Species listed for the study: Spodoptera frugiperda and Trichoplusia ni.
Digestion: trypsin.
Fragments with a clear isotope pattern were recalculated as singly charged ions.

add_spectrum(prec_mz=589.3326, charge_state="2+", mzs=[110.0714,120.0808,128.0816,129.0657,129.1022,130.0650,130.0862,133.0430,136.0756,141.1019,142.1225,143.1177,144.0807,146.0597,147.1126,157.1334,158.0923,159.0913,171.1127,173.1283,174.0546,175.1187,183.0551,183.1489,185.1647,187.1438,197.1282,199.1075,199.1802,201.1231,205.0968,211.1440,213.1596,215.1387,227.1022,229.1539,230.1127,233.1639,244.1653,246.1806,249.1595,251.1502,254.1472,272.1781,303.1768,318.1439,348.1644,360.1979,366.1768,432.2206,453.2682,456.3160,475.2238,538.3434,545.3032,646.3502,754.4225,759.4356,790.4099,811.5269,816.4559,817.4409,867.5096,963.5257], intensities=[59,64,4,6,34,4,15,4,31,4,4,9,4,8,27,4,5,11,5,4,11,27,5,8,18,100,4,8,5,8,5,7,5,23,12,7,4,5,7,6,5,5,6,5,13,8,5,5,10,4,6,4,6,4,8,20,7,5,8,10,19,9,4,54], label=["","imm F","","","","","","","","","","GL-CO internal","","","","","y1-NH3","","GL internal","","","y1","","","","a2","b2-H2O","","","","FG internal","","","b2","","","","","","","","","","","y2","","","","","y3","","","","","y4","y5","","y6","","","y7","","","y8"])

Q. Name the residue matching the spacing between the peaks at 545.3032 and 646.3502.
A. Between the peaks lies a gap of 101.0470, matching threonine (T), for which the residue mass is 101.0477.

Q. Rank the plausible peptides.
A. TIFGLTLEQR (99%)

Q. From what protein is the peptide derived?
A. Bifunctional purine biosynthesis protein ATIC (SFRICE_001796, A0A2H1W273, Spodoptera frugiperda), residues 381 to 390 (not unique: other genes encoding it, 3).

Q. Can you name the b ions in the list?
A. b2.